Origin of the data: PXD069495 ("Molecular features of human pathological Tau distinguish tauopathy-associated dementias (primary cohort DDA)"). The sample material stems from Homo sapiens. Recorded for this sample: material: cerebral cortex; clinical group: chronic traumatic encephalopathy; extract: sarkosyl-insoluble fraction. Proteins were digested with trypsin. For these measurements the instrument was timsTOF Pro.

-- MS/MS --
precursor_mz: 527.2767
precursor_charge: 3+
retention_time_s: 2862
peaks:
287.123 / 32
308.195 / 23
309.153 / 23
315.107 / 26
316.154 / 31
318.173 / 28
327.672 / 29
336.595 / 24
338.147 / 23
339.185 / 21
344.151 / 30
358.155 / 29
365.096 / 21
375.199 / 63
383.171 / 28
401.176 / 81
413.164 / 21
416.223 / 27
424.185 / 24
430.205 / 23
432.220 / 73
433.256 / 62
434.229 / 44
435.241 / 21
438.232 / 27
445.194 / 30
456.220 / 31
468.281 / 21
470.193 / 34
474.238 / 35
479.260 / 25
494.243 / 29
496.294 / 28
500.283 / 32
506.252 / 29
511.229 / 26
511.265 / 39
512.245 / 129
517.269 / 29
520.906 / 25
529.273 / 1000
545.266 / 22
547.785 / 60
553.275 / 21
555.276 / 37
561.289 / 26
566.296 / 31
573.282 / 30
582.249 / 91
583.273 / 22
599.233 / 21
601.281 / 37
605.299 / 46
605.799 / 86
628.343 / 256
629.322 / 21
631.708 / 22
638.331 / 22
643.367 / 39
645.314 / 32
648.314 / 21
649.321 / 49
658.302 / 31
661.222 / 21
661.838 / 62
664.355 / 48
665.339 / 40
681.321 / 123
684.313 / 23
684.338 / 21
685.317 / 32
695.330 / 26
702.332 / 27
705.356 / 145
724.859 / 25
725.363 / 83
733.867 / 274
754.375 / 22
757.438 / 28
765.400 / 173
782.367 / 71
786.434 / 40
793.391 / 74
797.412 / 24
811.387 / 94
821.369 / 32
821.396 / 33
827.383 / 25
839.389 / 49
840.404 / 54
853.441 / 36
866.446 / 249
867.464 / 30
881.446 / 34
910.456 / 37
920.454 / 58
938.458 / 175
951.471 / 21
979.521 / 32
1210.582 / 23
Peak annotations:
ion	m/z
y3	318.17
y4	375.20
y5	432.22
y6	529.27
y7	628.34
y8	765.40
y9	866.45
y10	979.52
y11++	547.79
y12++	605.30
y13++	661.84
y14++	705.36
y15++	733.87
b6	601.28
y6-NH3	512.25
y15-H2O++	724.86
b6-H2O	583.27
b8-H2O	797.41
b10-H2O++	517.27
internal DN[+0.9840]IT	445.19
Best match: IGSLDN[+0.9840]ITHVPGGGNK, 0.99
Elemental formula: C67H110N20O24; Precursor error: +5.1 ppm; Intensity explained: 48%; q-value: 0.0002; Protein match: Microtubule-associated protein tau (MAPT, P10636); Residues: 671-686; Species: Homo sapiens; Residues whose order the peaks leave open: G14-K16